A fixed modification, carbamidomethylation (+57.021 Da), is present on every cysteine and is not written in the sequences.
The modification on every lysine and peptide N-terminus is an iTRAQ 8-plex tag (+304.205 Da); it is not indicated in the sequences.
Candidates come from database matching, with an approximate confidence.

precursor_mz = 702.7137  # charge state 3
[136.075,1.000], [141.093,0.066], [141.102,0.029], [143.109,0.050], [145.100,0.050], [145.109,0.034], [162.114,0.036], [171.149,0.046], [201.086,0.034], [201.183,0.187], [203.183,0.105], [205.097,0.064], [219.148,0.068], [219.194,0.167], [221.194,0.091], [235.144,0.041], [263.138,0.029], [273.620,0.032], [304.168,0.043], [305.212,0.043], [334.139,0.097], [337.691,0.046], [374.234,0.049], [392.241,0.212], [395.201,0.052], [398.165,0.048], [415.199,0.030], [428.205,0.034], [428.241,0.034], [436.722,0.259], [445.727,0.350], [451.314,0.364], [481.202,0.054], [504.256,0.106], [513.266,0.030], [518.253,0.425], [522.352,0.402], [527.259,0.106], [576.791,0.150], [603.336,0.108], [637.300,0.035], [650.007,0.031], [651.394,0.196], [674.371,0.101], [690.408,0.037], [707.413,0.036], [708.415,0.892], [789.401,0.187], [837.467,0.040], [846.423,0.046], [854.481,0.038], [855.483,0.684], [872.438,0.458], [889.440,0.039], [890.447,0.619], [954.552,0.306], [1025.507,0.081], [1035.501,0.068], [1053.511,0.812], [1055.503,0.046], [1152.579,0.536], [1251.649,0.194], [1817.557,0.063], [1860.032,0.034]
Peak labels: [(136.075, "Y immonium"), (201.086, "internal-EA"), (205.097, "internal-FG"), (235.144, "internal-YV-CO"), (263.138, "internal-YV"), (304.168, "internal-VFG"), (305.212, "whole tag"), (334.139, "internal-FGE"), (392.241, "b1"), (398.165, "internal-PNAD"), (428.241, "y5++"), (451.314, "y1"), (522.352, "y2"), (603.336, "b3"), (651.394, "y3"), (674.371, "b4"), (690.408, "y4-H2O"), (708.415, "y4"), (789.401, "b5"), (837.467, "y5-H2O"), (855.483, "y5"), (872.438, "b6-H2O"), (890.447, "b6"), (954.552, "y6"), (1025.507, "a7"), (1035.501, "b7-H2O"), (1053.511, "b7"), (1152.579, "b8"), (1251.649, "b9")]
Best match: SPNADTYVVFGEAK [secure, 99%]
PTMs: only the fixed ones
Formula: C81[13C]14H148N22[15N]2O29
Calculated mass: 2105.1254 Da
Precursor mass error: -2.9 ppm
Precursor neutral mass: 2105.119 Da
Residues the ladder does not order: P2-N3

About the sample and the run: Species sampled: Phaeodactylum tricornutum. Sample details: material: cells; fraction: fraction 4. The instrument in this experiment was LTQ Orbitrap Velos.